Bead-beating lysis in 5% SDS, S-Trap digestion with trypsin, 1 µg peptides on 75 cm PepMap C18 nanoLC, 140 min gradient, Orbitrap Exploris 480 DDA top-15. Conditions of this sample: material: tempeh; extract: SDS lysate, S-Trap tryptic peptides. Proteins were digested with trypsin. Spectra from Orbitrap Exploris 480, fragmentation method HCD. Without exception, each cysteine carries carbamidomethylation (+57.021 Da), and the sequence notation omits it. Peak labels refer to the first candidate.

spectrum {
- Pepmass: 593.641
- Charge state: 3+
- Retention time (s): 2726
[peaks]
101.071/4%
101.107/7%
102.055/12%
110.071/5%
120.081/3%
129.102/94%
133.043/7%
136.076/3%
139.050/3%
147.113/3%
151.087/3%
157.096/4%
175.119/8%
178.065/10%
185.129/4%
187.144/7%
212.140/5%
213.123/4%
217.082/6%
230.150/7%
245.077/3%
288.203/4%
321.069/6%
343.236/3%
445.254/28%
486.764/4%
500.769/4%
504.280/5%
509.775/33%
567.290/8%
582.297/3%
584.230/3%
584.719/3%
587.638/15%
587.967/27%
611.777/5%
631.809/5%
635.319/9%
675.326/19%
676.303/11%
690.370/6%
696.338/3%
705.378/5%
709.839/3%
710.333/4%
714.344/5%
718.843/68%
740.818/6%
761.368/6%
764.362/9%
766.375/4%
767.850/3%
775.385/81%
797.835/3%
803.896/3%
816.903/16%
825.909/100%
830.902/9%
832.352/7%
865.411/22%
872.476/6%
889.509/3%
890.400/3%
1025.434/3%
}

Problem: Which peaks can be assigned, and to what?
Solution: 175.119 is y1; 889.509 is y7; 445.254 is y7²⁺; 509.775 is y8²⁺; 567.290 is y9²⁺; 631.809 is y10²⁺; 675.326 is y11²⁺; 718.843 is y12²⁺; 775.385 is y13²⁺; 825.909 is y14²⁺; 230.150 is b2; 343.236 is b3; 761.368 is b7; 872.476 is y7-NH3; 500.769 is y8-H2O²⁺; 709.839 is y12-H2O²⁺; 710.333 is y12-NH3²⁺; 766.375 is y13-H2O²⁺; 816.903 is y14-H2O²⁺; 212.140 is b2-H2O; 213.123 is b2-NH3; 101.107 is a1; 587.638 is p-H2O³⁺; 587.967 is p-NH3³⁺; 217.082 is internal SE; 245.077 is internal ED; 102.055 is immonium E; 120.081 is immonium F

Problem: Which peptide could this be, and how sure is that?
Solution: KTISSEDEPFNLRSR (confident, 99%)